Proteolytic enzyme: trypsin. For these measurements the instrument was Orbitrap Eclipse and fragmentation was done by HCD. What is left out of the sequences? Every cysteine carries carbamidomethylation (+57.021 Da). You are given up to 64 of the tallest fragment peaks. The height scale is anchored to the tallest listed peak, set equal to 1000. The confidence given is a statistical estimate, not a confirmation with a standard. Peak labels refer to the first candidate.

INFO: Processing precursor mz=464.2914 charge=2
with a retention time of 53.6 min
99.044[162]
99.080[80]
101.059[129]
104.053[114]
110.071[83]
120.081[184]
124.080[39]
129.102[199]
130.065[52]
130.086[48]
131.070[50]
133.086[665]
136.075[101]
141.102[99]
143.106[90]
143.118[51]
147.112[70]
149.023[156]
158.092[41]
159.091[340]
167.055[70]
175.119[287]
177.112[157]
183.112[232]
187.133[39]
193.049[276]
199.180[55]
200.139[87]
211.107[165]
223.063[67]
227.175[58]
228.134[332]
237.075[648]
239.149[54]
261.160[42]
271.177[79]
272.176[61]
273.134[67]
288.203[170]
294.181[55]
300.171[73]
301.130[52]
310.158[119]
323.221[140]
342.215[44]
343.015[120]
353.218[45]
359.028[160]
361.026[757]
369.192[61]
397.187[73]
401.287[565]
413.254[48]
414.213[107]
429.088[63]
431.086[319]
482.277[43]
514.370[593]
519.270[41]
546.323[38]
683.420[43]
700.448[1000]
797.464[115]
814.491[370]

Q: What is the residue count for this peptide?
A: 7 residues long.

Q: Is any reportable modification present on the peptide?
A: No modifications to list.

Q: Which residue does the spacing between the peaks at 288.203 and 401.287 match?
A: The gap comes to 113.084. The residue that fits is leucine or isoleucine (L/I), residue mass 113.084.

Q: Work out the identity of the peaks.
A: y1-NH3 at 158.092 | Imm-W at 159.091 | y1 at 175.119 | internal LI-CO at 199.180 | a2 at 200.139 | b2-NH3 at 211.107 | internal LI at 227.175 | b2 at 228.134 | y2-NH3 at 271.177 | internal WL-CO at 272.176 | internal NW-CO at 273.134 | y2 at 288.203 | internal WL at 300.171 | internal NW at 301.130 | y5-NH3++ at 342.215 | b3-NH3 at 397.187 | y3 at 401.287 | internal WLI at 413.254 | b3 at 414.213 | y4 at 514.370 | y5-NH3 at 683.420 | y5 at 700.448 | y6-NH3 at 797.464 | y6 at 814.491

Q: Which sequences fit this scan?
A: LNWLIIR (0.99)

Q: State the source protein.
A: Large ribosomal subunit protein eL28 (RpL28, Q9VZS5), residues 7 to 13 (not unique: other genes encoding it, 2).

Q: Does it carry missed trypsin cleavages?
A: No site was missed.